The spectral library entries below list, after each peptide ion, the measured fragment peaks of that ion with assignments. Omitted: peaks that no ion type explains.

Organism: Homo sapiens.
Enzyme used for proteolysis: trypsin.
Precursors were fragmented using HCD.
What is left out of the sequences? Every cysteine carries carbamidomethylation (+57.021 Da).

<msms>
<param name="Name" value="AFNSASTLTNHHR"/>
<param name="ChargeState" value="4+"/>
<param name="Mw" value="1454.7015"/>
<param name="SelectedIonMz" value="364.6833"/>
<mz>110.07 120.08 175.12 189.09 191.12 202.08 219.11 262.12 312.18 332.67 333.16 346.18 389.21 402.18 420.19 430.73 431.23 439.73 449.24 474.24 483.25 563.28 664.33 777.41</mz>
<intensity>337 1000 429 76 384 143 167 94 287 299 73 345 301 127 165 106 109 215 171 107 354 173 389 148</intensity>
<label>"imm H" "imm F" "y1" "internal ST" "a2" "internal NS" "b2" "internal FN" "y2" "y5^2" "b3" "y9^3" "y6^2" "b4-18" "b4" "y7-18^2" "y3-18" "y7^2" "y3" "y8-18^2" "y8^2" "y4" "y5" "y6"</label>
</msms>
Posterior probability: 99%

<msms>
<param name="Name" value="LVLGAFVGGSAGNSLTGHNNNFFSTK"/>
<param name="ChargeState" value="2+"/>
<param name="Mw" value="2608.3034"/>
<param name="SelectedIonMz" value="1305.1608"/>
<mz>120.08 129.10 185.17 213.16 242.15 276.13 335.19 341.22 375.20 389.22 426.31 454.30 482.26 573.38 601.37 629.33 700.44 743.37 757.47 857.42 955.43 971.46 1004.98 1078.52 1142.55 1165.54 1199.08 1199.59 1249.58 1266.58 1296.16 1296.67 1379.68 1466.72 1637.80 1708.80 1795.82 1892.86 1909.91 2008.94</mz>
<intensity>717 287 386 408 320 517 590 287 185 386 217 418 513 409 771 300 301 305 190 201 318 525 247 333 353 442 483 777 189 516 224 1000 189 253 382 353 194 243 899 191</intensity>
<label>"imm F" "y1-18" "a2" "b2" "internal LGA" "internal GAF" "y3" "internal VLGA" "internal GAFV" "internal LGAF" "a5" "b5" "y4" "a6" "b6" "y5" "b7" "y6" "b8" "y7" "y19^2" "y8" "y20^2" "y21^2" "y23^2" "y10" "y24^2" "y24^2 isotope" "y11-17" "y11" "precursor-18^2" "precursor-17^2" "y12" "y13" "y15" "y16" "y17" "y19-17" "y19" "y20"</label>
</msms>
Posterior probability: 99%